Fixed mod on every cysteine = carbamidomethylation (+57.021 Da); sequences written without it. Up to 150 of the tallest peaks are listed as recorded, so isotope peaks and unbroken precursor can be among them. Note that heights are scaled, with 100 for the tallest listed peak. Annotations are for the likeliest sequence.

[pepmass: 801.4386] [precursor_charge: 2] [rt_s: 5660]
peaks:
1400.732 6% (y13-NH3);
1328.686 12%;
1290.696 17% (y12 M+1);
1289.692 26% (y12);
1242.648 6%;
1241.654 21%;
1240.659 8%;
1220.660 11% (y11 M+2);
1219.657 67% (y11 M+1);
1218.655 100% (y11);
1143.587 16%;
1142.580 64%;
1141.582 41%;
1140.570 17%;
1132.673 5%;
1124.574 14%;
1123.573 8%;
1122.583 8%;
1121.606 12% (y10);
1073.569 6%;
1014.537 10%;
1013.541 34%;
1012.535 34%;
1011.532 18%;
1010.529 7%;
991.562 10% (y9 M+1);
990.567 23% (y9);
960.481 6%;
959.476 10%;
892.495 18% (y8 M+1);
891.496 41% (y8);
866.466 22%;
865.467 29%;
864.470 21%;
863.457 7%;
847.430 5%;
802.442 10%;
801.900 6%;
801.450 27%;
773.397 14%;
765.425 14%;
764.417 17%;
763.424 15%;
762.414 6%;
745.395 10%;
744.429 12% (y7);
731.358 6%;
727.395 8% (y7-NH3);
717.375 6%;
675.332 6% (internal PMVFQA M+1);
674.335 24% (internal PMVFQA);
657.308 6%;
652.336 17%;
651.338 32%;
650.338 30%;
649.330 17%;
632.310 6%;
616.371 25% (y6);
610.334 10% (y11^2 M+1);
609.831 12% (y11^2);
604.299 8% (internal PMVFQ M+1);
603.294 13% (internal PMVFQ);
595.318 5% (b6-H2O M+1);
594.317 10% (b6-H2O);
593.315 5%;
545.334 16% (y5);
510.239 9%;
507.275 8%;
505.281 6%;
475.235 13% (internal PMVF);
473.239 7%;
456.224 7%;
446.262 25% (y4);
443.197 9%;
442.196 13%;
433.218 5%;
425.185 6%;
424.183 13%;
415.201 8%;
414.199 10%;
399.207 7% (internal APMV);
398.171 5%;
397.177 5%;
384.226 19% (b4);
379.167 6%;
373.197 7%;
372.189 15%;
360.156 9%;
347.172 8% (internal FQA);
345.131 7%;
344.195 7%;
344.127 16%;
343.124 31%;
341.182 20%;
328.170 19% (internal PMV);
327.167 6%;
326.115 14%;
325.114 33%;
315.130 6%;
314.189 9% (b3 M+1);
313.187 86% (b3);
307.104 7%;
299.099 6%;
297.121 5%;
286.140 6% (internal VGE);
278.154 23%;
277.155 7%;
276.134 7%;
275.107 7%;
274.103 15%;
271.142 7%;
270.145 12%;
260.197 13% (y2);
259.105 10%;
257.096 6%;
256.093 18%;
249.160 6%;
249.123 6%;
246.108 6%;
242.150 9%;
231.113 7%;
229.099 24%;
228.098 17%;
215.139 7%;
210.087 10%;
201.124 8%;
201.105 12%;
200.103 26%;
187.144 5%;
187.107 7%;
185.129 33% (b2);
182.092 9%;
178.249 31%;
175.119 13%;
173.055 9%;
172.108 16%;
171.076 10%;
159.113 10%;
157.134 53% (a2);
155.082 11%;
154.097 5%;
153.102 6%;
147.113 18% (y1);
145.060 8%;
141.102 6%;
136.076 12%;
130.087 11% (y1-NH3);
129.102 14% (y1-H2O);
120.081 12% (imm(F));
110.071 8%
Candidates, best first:
1. AIQAPMVFQAVGELK, 99%
Mods: none
Formula: C73H120N18O20S
Monoisotopic mass: 1600.8647 Da
Mass error: -1.3 ppm
Explained intensity: 37%
Bonds covered: 12 of 14
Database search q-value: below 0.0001

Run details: Material from Moorella thermoacetica ATCC 39073 was analysed. Conditions of this sample: strain: ATCC 39073. The digest was prepared with trypsin. For these measurements the instrument was Orbitrap Fusion Lumos and fragmentation was done by HCD.